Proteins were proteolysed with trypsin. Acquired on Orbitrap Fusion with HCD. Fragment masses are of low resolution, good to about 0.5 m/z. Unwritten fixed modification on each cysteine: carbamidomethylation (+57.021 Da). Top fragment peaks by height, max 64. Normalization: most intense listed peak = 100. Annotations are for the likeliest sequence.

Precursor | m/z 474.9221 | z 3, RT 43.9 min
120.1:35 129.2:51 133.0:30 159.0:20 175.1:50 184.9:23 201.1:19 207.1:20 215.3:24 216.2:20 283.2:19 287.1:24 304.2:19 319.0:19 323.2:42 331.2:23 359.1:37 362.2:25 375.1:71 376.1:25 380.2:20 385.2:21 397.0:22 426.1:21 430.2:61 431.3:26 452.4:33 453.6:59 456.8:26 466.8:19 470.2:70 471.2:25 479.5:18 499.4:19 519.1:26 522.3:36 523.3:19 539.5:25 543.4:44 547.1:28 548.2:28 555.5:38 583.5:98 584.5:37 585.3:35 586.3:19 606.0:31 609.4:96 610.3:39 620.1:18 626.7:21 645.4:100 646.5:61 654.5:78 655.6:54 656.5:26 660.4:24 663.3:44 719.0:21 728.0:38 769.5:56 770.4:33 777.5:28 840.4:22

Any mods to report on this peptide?
No, none to report.

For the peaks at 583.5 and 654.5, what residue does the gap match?
The step is 71.0; alanine (A) has residue mass 71.0 and matches it.

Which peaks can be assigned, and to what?
175.1 y1 +R, 304.2 y2 +E, 375.1 y3 +A, 522.3 y4 +F, 609.4 y5 +S, 769.5 y6 +C, 385.2 y6²⁺, 840.4 y7 +A, 583.5 b5, 654.5 b6 +A, 287.1 y2-NH3, 129.2 a1, 120.1 imm. F, 376.1 y3 iso1, 584.5 b5 iso1, 610.3 y5 iso1, 770.4 y6 iso1

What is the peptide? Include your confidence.
RIVTIACSFAER
Conf.: near certain

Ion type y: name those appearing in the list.
y1, y2, y3, y4, y5, y6 and y7.

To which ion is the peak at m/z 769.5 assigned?
At m/z 769.5 the ion is y6, which denotes the last 6 residues (CSFAER), charge 1+.